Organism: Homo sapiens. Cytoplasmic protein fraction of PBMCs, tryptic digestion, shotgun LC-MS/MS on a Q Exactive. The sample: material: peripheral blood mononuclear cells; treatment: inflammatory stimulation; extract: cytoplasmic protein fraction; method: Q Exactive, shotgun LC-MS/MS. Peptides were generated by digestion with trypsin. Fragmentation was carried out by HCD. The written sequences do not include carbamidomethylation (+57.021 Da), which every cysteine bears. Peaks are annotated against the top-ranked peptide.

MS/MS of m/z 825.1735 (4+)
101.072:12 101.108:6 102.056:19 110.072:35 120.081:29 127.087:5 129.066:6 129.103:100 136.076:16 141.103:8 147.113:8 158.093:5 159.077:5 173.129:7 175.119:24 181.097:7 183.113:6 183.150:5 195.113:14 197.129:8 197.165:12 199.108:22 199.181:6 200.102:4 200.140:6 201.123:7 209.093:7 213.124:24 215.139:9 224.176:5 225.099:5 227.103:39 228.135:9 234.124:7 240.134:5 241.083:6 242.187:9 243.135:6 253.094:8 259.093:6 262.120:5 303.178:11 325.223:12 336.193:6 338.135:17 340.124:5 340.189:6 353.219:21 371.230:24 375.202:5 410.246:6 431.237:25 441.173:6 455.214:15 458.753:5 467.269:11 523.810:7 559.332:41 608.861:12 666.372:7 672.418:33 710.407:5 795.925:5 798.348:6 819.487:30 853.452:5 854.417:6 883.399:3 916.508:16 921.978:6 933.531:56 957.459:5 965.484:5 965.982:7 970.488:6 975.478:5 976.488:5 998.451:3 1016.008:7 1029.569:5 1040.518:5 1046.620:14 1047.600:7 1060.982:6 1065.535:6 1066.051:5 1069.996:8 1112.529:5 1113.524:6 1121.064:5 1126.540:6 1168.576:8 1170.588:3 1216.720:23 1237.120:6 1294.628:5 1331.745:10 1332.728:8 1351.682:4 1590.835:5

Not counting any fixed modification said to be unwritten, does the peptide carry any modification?
Yes, the peptide bears deamidation on N20.

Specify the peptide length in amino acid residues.
Peptide length = 30 residues.

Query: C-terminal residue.
Arginine, symbol R.

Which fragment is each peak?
{"101.072": "Q immonium", "101.108": "a1", "102.056": "E immonium", "110.072": "H immonium", "120.081": "F immonium", "158.093": "y1-NH3", "159.077": "SA internal", "173.129": "VT-CO internal", "175.119": "y1", "183.113": "VT-H2O internal", "199.108": "EP-CO internal", "200.102": "AQ internal", "200.140": "QV-CO internal", "201.123": "VT internal", "209.093": "EP-H2O internal", "215.139": "IE-CO internal", "224.176": "b2-H2O", "225.099": "SH internal", "227.103": "EP internal", "228.135": "QV internal", "234.124": "NF-CO internal", "242.187": "b2", "243.135": "IE internal", "253.094": "HD internal", "262.120": "NF internal", "303.178": "y2", "340.124": "SHD internal", "340.189": "IEP internal", "353.219": "b3-H2O", "371.230": "b3", "375.202": "INF internal", "410.246": "y6++", "431.237": "y3", "441.173": "TSHD internal", "455.214": "PELD internal", "458.753": "y7-NH3++", "467.269": "y7++", "523.810": "y8++", "559.332": "y4", "608.861": "y10++", "666.372": "y11++", "672.418": "y5", "710.407": "b6", "795.925": "y14++", "819.487": "y6", "853.452": "y15++", "854.417": "b16++", "916.508": "y7-NH3", "921.978": "y16++", "933.531": "y7", "965.484": "y17++", "965.982": "y17++ isotope", "976.488": "y27+++", "1016.008": "y18++", "1029.569": "y8-NH3", "1040.518": "b10", "1046.620": "y8", "1060.982": "b21-H2O++", "1065.535": "y19++", "1069.996": "b21++", "1121.064": "y20-NH3++", "1126.540": "b22++", "1168.576": "b11", "1216.720": "y10", "1237.120": "y23++", "1294.628": "y24++", "1331.745": "y11", "1351.682": "b13-NH3", "1590.835": "y14"}

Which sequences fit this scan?
KIEPELDGSAQVTSHDASTN[Deamidated]GLINFIKQQR
Match probability: 0.99
Next best: none close

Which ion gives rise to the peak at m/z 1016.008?
The signal at m/z 1016.008 corresponds to y18++, namely the last 18 residues (TSHDASTNGLINFIKQQR), charge 2+.

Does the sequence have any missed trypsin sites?
The missed-cleavage count is 2, with no cut after K1 and K27.